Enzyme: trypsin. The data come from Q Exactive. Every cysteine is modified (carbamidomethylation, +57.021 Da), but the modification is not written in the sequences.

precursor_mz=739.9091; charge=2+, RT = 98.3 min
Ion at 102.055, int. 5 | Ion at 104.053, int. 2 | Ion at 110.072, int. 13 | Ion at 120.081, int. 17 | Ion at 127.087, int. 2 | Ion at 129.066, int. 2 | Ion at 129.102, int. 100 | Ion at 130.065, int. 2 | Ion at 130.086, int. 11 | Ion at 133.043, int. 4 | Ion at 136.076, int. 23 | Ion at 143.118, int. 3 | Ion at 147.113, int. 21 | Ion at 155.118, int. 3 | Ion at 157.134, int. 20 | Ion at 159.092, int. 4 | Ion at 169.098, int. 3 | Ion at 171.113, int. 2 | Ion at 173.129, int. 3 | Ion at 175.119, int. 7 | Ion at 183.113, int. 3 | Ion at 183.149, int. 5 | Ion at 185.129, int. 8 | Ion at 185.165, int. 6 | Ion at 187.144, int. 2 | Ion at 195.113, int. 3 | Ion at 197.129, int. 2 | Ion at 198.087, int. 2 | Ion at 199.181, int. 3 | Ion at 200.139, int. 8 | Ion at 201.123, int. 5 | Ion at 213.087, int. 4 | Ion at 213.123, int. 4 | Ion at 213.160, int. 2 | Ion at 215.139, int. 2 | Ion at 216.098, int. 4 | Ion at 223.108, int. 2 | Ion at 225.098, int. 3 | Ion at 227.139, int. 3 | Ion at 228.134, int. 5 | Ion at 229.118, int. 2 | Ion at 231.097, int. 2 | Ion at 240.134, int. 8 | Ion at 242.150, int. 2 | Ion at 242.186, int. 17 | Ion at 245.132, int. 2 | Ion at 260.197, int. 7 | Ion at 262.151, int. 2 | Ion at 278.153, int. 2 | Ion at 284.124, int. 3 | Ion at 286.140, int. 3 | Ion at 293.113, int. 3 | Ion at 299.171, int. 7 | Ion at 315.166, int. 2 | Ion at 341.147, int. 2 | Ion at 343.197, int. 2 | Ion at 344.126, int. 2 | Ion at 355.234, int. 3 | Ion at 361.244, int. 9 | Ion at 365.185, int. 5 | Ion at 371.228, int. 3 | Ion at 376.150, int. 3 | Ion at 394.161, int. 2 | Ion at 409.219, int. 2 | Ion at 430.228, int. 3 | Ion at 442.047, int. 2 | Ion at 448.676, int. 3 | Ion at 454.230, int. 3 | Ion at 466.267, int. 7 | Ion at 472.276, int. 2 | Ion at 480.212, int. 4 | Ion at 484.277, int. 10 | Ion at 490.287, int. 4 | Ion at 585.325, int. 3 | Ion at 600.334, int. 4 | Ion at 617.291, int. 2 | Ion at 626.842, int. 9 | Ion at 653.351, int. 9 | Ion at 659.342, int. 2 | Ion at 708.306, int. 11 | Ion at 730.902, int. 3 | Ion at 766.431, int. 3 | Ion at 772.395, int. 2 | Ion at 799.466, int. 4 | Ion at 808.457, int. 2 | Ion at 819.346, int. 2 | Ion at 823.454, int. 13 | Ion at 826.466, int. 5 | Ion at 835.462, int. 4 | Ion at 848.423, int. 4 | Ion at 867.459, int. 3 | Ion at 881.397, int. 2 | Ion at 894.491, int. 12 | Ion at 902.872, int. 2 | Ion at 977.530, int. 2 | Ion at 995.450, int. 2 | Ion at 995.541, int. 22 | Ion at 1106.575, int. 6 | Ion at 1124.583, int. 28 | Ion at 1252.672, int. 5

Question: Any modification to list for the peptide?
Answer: Reportable modification: yes; acetylation on the N-terminus.

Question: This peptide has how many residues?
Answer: Number of residues: 13.

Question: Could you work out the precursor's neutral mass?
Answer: By the relation M = (m/z − 1.00728) × 2, M is 1477.804 Da.

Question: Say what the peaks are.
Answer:
y1+	147.113
y2+	260.197
y3+	361.244
y4+	490.287
y5+	653.351
y6+	766.431
y7+	823.454
y8+	894.491
y9+	995.541
y10+	1124.583
y11+	1252.672
y11++	626.842
b2+	227.139
b3+	355.234
b4+	484.277
b5+	585.325
b8+	826.466
y1-H2O+	129.102
y1-NH3+	130.086
y2-H2O+	242.186
y4-H2O+	472.276
y9-H2O+	977.530
y10-H2O+	1106.575
b4-H2O+	466.267
b8-H2O+	808.457
prec-H2O++	730.902
int(AGL)	242.150
int(TAGL)	343.197
int(LKE)	371.228
int(YET-H2O)	376.150
int(YET)	394.161
int(KETA)	430.228
Imm-E	102.055
Imm-Y	136.076

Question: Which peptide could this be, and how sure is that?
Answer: [Acetyl]-ALKETAGLYETLK
Confidence in the match: very strong

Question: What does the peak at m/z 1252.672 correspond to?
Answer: Identity of m/z 1252.672: y11+ - the last 11 residues (KETAGLYETLK), charge 1+.